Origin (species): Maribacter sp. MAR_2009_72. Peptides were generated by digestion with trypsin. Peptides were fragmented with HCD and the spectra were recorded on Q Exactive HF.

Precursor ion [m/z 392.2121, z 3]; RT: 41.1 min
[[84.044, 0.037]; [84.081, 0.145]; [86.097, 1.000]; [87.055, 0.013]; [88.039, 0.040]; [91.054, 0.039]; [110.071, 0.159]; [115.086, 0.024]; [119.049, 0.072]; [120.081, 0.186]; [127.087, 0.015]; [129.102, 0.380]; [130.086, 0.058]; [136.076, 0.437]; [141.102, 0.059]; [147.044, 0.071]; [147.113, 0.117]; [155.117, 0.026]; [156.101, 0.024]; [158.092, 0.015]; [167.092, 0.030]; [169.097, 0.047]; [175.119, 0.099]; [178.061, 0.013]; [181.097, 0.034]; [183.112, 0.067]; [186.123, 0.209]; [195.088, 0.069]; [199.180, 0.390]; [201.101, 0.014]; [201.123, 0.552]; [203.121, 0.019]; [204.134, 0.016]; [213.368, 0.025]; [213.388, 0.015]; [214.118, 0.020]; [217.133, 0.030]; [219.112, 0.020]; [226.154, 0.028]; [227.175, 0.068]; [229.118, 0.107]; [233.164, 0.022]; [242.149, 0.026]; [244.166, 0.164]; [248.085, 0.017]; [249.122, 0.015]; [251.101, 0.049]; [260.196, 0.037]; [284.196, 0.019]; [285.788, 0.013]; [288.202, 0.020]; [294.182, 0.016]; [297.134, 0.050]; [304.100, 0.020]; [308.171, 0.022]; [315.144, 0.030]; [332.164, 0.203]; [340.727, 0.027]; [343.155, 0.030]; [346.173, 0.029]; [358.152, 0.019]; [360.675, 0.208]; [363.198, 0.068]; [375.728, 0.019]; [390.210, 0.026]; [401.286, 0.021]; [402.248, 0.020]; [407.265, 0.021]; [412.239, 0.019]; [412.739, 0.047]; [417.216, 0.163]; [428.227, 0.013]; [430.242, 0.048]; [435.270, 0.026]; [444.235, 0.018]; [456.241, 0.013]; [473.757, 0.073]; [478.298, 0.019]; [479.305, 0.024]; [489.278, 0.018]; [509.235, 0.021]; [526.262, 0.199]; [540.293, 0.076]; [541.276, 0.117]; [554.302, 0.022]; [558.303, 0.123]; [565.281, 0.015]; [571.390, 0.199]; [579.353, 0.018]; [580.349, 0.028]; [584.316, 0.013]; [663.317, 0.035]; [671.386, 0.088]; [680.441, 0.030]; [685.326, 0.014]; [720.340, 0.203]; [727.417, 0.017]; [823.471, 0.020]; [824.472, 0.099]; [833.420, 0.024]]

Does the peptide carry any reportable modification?
No modification to report.

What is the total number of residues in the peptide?
It has 10 residues.

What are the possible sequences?
DLILGHYSTR (confidence 99%)

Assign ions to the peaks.
86.097 is immonium L/I | 201.123 is a2 | 136.076 is immonium Y | 199.180 is LI-CO internal | 360.675 is y6++ | 720.340 is y6 | 332.164 is y5++ | 526.262 is y4 | 417.216 is y7++ | 110.071 is immonium H | 229.118 is b2 | 175.119 is y1 | 473.757 is y8++ | 195.088 is GH internal | 363.198 is y3 | 227.175 is LI internal | 251.101 is YS internal | 88.039 is a1 | 663.317 is y5 | 167.092 is GH-CO internal | 346.173 is y3-NH3 | 833.420 is y7 | 308.171 is LGH internal | 509.235 is y4-NH3 | 284.196 is ILG internal | 358.152 is GHY internal | 158.092 is y1-NH3
Probably co-isolated: YGKPFTAFIK, 3+, precursor 391.22. Ions: 147.113 is y1 | 260.196 is y2 | 407.265 is y3 | 478.298 is y4 | 579.353 is y5 | 823.471 is y7